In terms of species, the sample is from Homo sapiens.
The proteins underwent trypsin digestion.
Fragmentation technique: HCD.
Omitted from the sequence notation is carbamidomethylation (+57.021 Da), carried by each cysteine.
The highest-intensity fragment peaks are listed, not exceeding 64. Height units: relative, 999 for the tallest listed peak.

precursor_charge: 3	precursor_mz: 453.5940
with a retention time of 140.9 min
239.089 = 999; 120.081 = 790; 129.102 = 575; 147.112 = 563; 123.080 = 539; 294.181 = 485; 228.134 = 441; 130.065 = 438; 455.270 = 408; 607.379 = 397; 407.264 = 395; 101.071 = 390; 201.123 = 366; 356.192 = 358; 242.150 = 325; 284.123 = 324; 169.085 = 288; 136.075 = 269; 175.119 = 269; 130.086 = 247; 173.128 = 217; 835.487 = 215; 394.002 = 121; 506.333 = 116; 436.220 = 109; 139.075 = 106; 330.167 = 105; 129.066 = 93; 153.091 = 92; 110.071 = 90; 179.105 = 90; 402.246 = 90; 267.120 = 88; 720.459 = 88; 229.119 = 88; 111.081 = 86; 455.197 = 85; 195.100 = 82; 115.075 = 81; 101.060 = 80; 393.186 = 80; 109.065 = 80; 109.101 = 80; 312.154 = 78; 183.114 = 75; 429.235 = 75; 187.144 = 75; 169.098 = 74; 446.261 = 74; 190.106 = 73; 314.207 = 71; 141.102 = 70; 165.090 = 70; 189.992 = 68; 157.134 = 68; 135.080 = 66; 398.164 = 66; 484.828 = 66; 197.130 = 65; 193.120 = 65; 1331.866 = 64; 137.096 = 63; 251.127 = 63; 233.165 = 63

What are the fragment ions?
101.071: a2
120.081: imm F
129.066: b2
129.102: y1-H2O
130.086: y1-NH3
147.112: y1
242.150: b3
284.123: internal-PAD
294.181: y2
312.154: internal-DIT-H2O
314.207: internal-ITV
330.167: internal-DIT
356.192: b4
398.164: internal-NPAD
407.264: y3
429.235: internal-DITV
436.220: b5-NH3
506.333: y4
607.379: y5
720.459: y6
835.487: y7

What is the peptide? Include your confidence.
* GALNPADITVLFK (99%)